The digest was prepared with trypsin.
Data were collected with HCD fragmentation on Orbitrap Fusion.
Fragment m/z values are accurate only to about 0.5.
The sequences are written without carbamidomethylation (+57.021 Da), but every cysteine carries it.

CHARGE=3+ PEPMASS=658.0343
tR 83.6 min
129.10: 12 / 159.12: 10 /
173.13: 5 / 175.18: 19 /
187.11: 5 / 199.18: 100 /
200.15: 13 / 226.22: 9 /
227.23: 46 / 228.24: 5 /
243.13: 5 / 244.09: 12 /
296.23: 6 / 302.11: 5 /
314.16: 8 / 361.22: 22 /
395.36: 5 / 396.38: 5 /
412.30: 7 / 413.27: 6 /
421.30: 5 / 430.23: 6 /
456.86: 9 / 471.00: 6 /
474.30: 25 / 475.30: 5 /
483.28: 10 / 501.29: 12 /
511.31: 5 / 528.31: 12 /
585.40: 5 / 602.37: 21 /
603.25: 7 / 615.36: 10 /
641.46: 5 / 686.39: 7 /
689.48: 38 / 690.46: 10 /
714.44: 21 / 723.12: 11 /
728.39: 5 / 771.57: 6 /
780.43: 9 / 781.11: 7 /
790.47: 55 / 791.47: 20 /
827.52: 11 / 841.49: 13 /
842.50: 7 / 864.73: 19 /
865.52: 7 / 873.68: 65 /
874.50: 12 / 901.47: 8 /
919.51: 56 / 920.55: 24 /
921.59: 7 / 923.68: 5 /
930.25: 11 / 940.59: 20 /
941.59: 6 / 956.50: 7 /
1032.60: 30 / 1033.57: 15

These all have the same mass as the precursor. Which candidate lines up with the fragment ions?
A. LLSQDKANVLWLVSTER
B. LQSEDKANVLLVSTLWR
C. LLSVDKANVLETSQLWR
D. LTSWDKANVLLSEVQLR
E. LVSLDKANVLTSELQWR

Result: C, LLSVDKANVLETSQLWR.

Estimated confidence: secure
Peak annotations: 175.18 y1; 361.22 y2; 474.30 y3; 602.37 y4; 689.48 y5; 790.47 y6; 919.51 y7; 1032.60 y8; 723.12 y12++; 780.43 y13++; 873.68 y15++; 930.25 y16++; 227.23 b2; 314.16 b3; 528.31 b5; 841.49 b8; 421.30 b8++; 940.59 b9; 471.00 b9++; 585.40 y4-NH3; 901.47 y7-H2O; 771.57 y13-H2O++; 864.73 y15-H2O++; 296.23 b3-H2O; 395.36 b4-H2O; 412.30 b8-H2O++; 199.18 a2; 159.12 W immonium; 475.30 y3 13C; 603.25 y4 13C; 690.46 y5 13C; 791.47 y6 13C; 842.50 b8 13C; 920.55 y7 13C; 941.59 b9 13C; 1033.57 y8 13C